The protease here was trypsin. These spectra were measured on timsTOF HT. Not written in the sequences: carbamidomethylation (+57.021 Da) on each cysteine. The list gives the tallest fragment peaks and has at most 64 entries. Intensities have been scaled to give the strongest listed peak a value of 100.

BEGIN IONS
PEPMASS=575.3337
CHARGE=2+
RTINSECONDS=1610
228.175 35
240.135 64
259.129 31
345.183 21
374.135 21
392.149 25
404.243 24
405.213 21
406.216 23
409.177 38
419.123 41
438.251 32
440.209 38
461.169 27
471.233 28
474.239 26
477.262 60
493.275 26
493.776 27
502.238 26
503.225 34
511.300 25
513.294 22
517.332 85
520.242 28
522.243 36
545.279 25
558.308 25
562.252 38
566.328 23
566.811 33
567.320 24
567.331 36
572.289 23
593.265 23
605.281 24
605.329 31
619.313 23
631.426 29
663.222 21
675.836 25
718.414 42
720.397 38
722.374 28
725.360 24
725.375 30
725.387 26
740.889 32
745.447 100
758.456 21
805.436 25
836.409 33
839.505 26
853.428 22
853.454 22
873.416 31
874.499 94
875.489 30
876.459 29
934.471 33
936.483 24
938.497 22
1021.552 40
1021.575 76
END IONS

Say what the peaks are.
259.13  y2-NH3
404.24  y3
405.21  b3
493.28  b8-H2O^2
493.78  b8-H2O^2 iso1
517.33  y4
520.24  b4
566.33  parent-H2O^2
566.81  parent-NH3^2
745.45  y6
874.50  b7
1021.55  y8

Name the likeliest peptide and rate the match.
KFEDLIKEK
Posterior probability: 0.98

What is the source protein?
Small ribosomal subunit protein bS6 (rpsF, A0A3M7L809), residues 25 to 33.

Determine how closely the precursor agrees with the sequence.
Expected m/z 575.3293; deviation +7.6 ppm.